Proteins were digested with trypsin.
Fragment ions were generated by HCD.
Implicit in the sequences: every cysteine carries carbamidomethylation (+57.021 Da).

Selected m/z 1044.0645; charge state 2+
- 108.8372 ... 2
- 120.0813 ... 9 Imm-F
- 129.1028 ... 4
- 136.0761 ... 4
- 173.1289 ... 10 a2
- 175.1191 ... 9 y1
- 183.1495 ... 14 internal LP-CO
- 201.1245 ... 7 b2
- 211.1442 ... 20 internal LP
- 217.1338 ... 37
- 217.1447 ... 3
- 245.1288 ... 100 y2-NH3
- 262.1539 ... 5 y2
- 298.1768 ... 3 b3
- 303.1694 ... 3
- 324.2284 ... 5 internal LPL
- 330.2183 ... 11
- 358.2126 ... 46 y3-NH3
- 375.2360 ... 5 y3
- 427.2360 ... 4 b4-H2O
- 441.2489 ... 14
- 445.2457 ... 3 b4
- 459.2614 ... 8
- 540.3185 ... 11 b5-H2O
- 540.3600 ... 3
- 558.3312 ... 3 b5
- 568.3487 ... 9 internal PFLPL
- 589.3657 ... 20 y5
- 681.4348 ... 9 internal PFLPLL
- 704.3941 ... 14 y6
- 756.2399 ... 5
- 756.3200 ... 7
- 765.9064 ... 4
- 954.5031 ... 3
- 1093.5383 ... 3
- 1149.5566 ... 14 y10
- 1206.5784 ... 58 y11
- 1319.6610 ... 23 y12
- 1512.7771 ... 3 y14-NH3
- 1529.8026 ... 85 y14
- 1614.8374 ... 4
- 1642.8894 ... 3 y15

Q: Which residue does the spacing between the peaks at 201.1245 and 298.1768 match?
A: Difference 97.0523, in line with proline (P) (residue mass 97.0528).

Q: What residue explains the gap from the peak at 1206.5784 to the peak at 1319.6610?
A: Peak-to-peak difference 113.0826; matches leucine or isoleucine (L/I), residue mass 113.0841.

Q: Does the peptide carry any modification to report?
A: None to report.

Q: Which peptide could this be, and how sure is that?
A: TVPFLPLLGGCIDDTILSR
Posterior probability: 0.99
Other contenders: -

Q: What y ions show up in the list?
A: y1, y2, y3, y5, y6, y10, y11, y12, y14 and y15.